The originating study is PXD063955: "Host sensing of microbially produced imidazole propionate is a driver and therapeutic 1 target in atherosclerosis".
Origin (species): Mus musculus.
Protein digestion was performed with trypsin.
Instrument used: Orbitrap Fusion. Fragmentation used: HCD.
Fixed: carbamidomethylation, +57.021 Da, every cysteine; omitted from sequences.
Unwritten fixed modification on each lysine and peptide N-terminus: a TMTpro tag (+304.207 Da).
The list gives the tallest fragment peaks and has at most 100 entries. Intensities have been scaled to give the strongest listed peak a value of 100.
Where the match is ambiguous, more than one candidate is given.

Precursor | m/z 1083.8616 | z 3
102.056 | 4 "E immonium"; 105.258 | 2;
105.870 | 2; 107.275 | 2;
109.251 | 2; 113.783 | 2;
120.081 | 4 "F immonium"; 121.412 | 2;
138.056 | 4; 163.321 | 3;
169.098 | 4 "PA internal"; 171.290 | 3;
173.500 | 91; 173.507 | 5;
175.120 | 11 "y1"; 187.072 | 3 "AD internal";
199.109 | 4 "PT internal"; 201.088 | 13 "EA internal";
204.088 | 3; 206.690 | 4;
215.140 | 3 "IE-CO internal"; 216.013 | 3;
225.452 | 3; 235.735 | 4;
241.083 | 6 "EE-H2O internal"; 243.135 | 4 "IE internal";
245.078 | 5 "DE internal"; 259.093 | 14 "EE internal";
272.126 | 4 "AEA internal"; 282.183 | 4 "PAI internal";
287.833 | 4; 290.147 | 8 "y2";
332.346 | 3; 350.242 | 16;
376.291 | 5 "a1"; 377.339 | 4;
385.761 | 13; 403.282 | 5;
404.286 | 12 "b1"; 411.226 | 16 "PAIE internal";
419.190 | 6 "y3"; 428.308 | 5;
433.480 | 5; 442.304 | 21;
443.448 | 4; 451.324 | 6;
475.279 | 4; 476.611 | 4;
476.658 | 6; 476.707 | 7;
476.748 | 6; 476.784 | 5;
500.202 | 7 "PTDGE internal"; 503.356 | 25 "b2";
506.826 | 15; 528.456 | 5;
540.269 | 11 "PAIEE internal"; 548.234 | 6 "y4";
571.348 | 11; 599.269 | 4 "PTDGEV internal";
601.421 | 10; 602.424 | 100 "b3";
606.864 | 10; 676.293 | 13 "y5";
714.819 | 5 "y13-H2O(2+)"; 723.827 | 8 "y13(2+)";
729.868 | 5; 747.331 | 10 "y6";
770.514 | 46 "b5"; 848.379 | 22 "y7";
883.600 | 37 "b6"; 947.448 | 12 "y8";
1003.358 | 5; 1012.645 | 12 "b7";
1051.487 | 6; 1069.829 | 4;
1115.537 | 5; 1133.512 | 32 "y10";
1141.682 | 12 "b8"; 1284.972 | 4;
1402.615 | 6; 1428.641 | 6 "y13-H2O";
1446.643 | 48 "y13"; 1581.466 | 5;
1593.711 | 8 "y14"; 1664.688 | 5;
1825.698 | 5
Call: VVVPAIEEAEADEFPTDGEVTAQEEDR
Probability: 99%
Modified residues: only the fixed ones
Calculated mass: 3248.5533 Da
Precursor error: +3.0 ppm
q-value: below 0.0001
Source protein: Pescadillo homolog (Pes1, Q9EQ61)
Protein's organism: Mus musculus
Measured neutral mass: 3248.563 Da
Stretches of unproven order: P4-A5, A9-E13, P15-D17, G18-E19